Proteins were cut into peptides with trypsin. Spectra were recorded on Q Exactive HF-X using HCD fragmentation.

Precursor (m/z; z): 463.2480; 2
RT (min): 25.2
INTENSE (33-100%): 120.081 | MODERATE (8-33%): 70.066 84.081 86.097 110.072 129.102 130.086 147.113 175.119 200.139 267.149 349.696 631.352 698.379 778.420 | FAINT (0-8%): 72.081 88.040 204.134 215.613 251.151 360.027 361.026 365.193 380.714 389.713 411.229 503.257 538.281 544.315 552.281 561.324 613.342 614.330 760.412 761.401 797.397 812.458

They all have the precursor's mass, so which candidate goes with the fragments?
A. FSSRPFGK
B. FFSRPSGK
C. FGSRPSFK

B, which is FFSRPSGK. Ion matches (b and y): 4 for A, 7 for B and 3 for C.

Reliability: confident, 99%
Identified fragments: imm P at 70.07; imm K-17 at 84.08; imm F at 120.08; y1-18 at 129.10; y1-17 at 130.09; y1 at 147.11; y2 at 204.13; a2 at 267.15; y7^2 at 389.71; b4 at 538.28; y5 at 544.32; y6-18 at 613.34; y6-17 at 614.33; y6 at 631.35; y7-18 at 760.41; y7-17 at 761.40; y7 at 778.42